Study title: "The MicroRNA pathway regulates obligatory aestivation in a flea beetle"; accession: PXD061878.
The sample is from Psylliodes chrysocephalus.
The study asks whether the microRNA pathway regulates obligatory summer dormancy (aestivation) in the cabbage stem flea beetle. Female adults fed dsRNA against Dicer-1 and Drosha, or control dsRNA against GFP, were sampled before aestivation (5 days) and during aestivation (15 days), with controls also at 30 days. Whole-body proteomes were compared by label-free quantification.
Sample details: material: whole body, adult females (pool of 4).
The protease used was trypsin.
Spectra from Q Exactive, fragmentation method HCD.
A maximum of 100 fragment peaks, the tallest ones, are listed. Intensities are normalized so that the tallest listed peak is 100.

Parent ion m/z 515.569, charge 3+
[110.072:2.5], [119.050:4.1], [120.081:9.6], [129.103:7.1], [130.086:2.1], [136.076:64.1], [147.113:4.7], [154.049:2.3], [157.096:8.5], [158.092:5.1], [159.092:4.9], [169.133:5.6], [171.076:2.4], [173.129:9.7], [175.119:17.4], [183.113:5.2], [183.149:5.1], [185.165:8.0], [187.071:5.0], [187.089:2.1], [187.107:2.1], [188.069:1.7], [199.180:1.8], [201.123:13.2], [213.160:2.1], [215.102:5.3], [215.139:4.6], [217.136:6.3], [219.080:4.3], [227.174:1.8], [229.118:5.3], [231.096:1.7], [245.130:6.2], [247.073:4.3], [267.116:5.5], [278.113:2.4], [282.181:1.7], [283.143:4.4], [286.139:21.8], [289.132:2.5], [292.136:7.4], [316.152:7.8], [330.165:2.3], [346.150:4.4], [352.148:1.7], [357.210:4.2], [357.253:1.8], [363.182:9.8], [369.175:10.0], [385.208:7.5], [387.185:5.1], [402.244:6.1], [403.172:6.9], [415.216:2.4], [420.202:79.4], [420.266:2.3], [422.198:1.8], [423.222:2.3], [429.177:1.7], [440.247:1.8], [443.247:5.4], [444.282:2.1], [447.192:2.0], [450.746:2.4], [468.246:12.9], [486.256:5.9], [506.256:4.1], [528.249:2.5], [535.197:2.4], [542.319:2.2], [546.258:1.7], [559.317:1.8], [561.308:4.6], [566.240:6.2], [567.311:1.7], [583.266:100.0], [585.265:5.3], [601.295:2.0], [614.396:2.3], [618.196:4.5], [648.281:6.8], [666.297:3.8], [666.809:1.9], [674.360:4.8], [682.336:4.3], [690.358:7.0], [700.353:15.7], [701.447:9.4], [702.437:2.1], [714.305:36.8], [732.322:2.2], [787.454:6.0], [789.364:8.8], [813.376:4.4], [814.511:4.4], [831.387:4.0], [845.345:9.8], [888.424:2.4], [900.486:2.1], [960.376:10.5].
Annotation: 583.266: y5; 420.202: y4; 136.076: immonium Y; 714.305: y6; 286.139: b3; 175.119: y1; 700.353: b7; 201.123: VT internal; 468.246: b5-H2O; 960.376: y8; 363.182: y3; 845.345: y7; 173.129: VT-CO internal; 157.096: b2; 316.152: TVD internal; 385.208: b4; 292.136: y5++; 129.103: a2; 403.172: y4-NH3; 566.240: y5-NH3; 486.256: b5; 229.118: EV internal; 215.102: VD internal; 183.113: VT-H2O internal; 387.185: GEVT internal; 158.092: y1-NH3; 187.071: GE internal; 813.376: b8-H2O; 346.150: y3-NH3; 247.073: DM internal; 219.080: DM-CO internal; 682.336: b7-H2O; 357.210: a4; 831.387: b8; 289.132: y2-NH3; 415.216: VTVD internal; 278.113: YGG internal; 330.165: EVT internal; 187.107: VD-CO internal; 447.192: TVDM internal; 567.311: b6-H2O
Peptide matches: {"VGEVTVDMMYGGMR": 0.99}
Modifications: none | Chemical formula: C64H105N17O21S3 | Calculated mass: 1543.6833 Da | Matched intensity: 70% | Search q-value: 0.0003 | Source protein: Citrate synthase (PSYICH_LOCUS8557, A0A9P0CYN4) | Residues: 63-76 | Taxon: Psylliodes chrysocephalus | Measured neutral mass: 1543.685 Da | Order taken from the database: V1-G2, G12-M13